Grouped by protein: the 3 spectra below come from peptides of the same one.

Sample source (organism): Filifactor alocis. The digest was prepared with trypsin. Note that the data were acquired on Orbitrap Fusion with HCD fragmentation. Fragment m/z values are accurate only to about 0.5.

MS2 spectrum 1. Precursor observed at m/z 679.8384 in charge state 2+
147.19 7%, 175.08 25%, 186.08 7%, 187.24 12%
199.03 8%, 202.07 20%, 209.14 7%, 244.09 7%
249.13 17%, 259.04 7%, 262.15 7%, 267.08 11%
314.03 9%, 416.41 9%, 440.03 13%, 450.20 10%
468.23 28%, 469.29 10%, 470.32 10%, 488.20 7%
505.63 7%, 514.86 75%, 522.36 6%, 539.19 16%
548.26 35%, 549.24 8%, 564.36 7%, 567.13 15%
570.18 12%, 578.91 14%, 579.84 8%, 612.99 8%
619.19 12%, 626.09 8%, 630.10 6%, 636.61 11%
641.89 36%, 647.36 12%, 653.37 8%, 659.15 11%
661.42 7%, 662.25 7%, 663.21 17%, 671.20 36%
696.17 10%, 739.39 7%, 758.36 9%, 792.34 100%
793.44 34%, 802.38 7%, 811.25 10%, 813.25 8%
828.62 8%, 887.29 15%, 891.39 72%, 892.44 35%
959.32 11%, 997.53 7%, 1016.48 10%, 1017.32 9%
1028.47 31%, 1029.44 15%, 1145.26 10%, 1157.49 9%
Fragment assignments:
175.08  y1 +R
548.26  y4 +FII
663.21  y5 +D
792.34  y6 +E
891.39  y7 +V
1028.47  y8 +H
514.86  y8++
1157.49  y9 +E
202.07  b2 +SN
468.23  b4 +EH
567.13  b5 +V
696.17  b6 +E
811.25  b7 +D
314.03  b3-NH3
450.20  b4-H2O
440.03  a4
539.19  a5
671.20  p-H2O++
469.29  b4 M+1
549.24  y4 M+1
793.44  y6 M+1
892.44  y7 M+1
1029.44  y8 M+1
Suggested sequence: SNEHVEDFIIR
How sure: 99%

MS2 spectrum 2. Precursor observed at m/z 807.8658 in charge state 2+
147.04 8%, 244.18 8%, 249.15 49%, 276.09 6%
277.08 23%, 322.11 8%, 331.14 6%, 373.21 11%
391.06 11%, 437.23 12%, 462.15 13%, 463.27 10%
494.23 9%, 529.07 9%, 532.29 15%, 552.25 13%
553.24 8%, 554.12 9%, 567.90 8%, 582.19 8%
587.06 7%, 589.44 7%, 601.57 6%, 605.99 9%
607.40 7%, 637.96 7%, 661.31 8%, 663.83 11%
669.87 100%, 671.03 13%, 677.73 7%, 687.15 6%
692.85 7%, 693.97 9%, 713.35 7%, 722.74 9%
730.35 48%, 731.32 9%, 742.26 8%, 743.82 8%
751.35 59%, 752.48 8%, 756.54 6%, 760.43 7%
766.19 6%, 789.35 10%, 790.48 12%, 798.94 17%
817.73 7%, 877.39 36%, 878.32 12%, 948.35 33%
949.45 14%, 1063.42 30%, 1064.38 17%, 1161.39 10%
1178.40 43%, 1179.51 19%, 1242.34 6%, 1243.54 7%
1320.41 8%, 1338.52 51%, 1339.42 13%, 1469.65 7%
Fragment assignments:
147.04  y1 +K
276.09  y2 +E
373.21  y3 +P
529.07  y4 +R
730.35  y6 +SN
877.39  y7 +F
948.35  y8 +A
1063.42  y9 +D
532.29  y9++
1178.40  y10 +D
1338.52  y11 +C[Carbamidomethyl]
669.87  y11++
751.35  y12++ +Y
277.08  b2 +LY
437.23  b3 +C[Carbamidomethyl]
552.25  b4 +D
1242.34  b10
713.35  y6-NH3
1161.39  y10-NH3
1320.41  y11-H2O
742.26  y12-H2O++
249.15  a2
798.94  p-H2O++
731.32  y6 M+1
878.32  y7 M+1
949.45  y8 M+1
1064.38  y9 M+1
1179.51  y10 M+1
Suggested sequence: LYC[Carbamidomethyl]DDAFSNRPEK
How sure: 99%

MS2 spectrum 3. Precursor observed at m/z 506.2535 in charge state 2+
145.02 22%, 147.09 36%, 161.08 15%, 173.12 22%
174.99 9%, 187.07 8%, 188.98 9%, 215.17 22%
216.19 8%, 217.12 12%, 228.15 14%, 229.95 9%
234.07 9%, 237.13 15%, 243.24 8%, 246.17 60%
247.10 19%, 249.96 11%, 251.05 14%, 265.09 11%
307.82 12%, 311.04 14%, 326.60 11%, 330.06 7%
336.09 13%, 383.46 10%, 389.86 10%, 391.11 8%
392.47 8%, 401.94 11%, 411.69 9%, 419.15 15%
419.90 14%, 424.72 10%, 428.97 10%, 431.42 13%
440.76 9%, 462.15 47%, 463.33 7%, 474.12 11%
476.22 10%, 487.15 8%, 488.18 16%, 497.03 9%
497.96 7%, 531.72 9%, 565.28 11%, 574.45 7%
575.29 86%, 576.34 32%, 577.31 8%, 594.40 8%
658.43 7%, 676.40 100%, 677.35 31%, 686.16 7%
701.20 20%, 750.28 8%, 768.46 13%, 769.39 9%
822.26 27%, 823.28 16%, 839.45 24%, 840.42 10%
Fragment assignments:
147.09  y1 +K
246.17  y2 +V
462.15  y4 +TD
575.29  y5 +I
676.40  y6 +T
839.45  y7 +Y
173.12  b2 +GD
336.09  b3 +Y
228.15  y2-H2O
658.43  y6-H2O
419.15  b4-H2O
145.02  a2
463.33  y4 M+1
576.34  y5 M+1
677.35  y6 M+1
840.42  y7 M+1
Suggested sequence: GDYTITDVK
How sure: 99%

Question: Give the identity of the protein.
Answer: Copper amine oxidase domain protein (HMPREF0389_00721, D6GPU8).

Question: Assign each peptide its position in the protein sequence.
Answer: SNEHVEDFIIR (314-324), LYCDDAFSNRPEK (337-349), GDYTITDVK (373-381).

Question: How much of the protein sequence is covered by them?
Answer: Of the 439 residues in the protein, the peptides cover 33, or 8%.